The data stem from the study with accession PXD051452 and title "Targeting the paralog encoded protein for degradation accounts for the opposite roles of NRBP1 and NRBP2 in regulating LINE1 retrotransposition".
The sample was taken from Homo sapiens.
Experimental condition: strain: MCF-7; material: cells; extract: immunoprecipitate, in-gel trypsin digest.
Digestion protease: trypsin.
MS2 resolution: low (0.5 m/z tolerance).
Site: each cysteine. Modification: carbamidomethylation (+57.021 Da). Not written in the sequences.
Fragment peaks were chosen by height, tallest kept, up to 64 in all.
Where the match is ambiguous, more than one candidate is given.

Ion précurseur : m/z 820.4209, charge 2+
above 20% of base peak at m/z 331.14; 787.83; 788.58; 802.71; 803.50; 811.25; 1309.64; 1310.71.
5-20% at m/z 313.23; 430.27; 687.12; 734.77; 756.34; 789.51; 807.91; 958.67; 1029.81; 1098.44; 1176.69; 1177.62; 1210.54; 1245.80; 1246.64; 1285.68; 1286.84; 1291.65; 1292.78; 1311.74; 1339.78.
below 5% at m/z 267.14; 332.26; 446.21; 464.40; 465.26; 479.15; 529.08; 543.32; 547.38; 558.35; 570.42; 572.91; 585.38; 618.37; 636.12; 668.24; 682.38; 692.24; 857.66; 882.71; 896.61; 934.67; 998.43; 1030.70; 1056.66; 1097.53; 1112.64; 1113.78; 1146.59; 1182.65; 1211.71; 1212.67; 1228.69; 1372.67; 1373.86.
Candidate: GDKYM(ox)ATSQVLVPSK, 99%
Chemical formula: C71H118N18O24S; Theoretical neutral mass: 1638.8287 Da; Matched intensity: 44%; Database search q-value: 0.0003
Fragment annotation:
313.23	y3-H2O
331.14	y3
430.27	y4
446.21	b4-H2O
464.40	b4
543.32	y5
682.38	b6
734.77	y13++
811.25	p-H2O++
857.66	y8
958.67	y9
998.43	b9
1097.53	b10
1176.69	y11
1177.62	y11 isotope
1182.65	a11
1210.54	b11
1211.71	b11 isotope
1291.65	b12-H2O
1292.78	b12-NH3
1309.64	b12
1310.71	b12 isotope
1339.78	y12